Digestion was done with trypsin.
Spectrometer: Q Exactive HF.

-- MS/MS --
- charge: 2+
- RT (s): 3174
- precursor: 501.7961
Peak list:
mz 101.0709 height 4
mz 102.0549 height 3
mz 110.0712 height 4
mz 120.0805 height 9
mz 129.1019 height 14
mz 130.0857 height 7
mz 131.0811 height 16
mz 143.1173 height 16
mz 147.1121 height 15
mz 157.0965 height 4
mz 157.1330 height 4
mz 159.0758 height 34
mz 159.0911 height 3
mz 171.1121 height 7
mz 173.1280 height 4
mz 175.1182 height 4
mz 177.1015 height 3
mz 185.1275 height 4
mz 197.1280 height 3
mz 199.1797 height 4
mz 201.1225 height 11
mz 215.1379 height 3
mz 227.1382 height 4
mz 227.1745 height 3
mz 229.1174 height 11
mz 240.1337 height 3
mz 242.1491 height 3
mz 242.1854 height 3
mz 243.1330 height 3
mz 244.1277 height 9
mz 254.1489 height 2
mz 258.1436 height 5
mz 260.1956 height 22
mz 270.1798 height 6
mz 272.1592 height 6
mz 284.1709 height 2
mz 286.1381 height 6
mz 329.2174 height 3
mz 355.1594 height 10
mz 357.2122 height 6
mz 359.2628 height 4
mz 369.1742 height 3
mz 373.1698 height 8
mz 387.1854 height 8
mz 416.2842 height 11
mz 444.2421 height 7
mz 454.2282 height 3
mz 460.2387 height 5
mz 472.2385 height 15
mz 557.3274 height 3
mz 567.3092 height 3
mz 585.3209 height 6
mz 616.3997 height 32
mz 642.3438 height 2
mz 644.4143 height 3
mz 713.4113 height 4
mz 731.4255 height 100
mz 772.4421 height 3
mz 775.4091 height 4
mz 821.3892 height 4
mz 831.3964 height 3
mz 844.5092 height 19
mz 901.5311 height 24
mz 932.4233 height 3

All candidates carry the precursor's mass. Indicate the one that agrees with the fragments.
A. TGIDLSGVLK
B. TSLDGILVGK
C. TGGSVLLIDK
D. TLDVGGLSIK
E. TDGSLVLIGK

Best fit: A
Matched b and y ions: 11 for A, 3 for B, 4 for C, 4 for D and 2 for E.

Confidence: very high
Identified fragments:
129.1019	y1-H2O
130.0857	y1-NH3
131.0811	a2
143.1173	int. GI-CO
147.1121	y1
157.0965	int. GV
159.0758	b2
171.1121	int. GI
173.1280	int. LS-CO
201.1225	int. LS
229.1174	int. ID
240.1337	int. LSG-H2O
242.1854	y2-H2O
244.1277	int. SGV
254.1489	b3-H2O
258.1436	int. LSG
260.1956	y2
270.1798	int. GVL
272.1592	b3
286.1381	int. GID
357.2122	y7-H2O^2
359.2628	y3
369.1742	b4-H2O
373.1698	int. DLSG
387.1854	b4
416.2842	y4
616.3997	y6
713.4113	y7-H2O
731.4255	y7
844.5092	y8
901.5311	y9